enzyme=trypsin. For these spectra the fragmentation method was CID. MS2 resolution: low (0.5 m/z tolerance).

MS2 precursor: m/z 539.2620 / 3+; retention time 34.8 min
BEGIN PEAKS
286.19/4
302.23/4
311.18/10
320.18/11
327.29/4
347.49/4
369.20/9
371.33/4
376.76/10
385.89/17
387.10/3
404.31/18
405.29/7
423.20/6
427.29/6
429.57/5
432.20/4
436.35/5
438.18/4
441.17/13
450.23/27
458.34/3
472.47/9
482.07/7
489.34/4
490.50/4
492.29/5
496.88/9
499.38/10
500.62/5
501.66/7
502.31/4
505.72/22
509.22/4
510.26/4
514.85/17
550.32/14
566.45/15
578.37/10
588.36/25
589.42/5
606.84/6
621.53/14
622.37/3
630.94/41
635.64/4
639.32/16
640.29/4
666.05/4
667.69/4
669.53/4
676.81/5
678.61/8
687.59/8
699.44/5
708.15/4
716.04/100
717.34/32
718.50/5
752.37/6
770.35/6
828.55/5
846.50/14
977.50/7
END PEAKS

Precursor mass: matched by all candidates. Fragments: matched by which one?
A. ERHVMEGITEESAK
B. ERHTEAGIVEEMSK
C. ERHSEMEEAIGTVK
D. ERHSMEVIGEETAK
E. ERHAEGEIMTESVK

Candidate C.

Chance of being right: 0.99
Peaks accounted for: b2 = 286.19, b5²⁺ = 320.18, b6²⁺ = 385.89, y4 = 404.31, b3 = 423.20, b7-H2O²⁺ = 441.17, b7²⁺ = 450.23, y9²⁺ = 489.34, b4-H2O = 492.29, y5-H2O = 499.38, b8-H2O²⁺ = 505.72, b4 = 510.26, b8²⁺ = 514.85, b9²⁺ = 550.32, y6 = 588.36, y6 13C = 589.42, b10²⁺ = 606.84, b5 = 639.32, b5 13C = 640.29, y7-H2O = 699.44, y7 = 717.34, y7 13C = 718.50, b6-H2O = 752.37, b6 = 770.35, y8 = 846.50, y9 = 977.50